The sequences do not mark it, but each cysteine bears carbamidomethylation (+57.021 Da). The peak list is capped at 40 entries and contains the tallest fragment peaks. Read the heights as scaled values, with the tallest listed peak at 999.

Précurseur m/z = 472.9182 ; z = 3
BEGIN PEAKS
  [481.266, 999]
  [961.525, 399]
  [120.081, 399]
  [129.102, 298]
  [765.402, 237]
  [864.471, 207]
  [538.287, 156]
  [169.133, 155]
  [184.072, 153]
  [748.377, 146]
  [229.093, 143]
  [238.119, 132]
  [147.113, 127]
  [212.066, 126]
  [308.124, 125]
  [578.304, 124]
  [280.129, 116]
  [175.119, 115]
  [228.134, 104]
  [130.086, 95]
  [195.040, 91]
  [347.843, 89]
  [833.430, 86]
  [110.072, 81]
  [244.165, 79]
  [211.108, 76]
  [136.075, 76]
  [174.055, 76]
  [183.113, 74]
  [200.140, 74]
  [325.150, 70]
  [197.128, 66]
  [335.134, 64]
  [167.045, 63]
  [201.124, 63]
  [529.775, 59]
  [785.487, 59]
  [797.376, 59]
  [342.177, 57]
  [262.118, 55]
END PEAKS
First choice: NNLNPVW[+31.9898]RPFK (good)
Modified residues: dioxidation on W7
Chemical formula: C65H97N19O17
Calculated mass: 1415.7310 Da
Share of listed intensity explained: 68%
Cleavages seen: 6 of 10
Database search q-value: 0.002
Protein: Copine-3 (CPNE3, O75131)
Residues: 185-195
Taxon: Homo sapiens
Neutral mass: 1415.733 Da
Stretches of unproven order: W7-F10
Peak assignments: 120.081 is F immonium, 129.102 is y1-18, 130.086 is y1-17, 147.113 is y1, 169.133 is internal PV-28, 197.128 is internal PV, 200.140 is internal NL-28, 212.066 is b2-17, 228.134 is internal NL, 229.093 is b2, 325.150 is b3-17, 342.177 is b3, 481.266 is y7^2, 529.775 is y8-17^2, 538.287 is y8^2, 748.377 is y5-17, 765.402 is y5, 864.471 is y6, 961.525 is y7

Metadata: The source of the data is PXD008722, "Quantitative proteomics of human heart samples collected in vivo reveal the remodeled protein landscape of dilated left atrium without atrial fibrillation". In terms of species, the sample is from Homo sapiens. Sample details: material: right atrium biopsy; clinical group: mitral valve regurgitation; fraction: 6. Digest: trypsin. Acquisition: HCD on Q Exactive.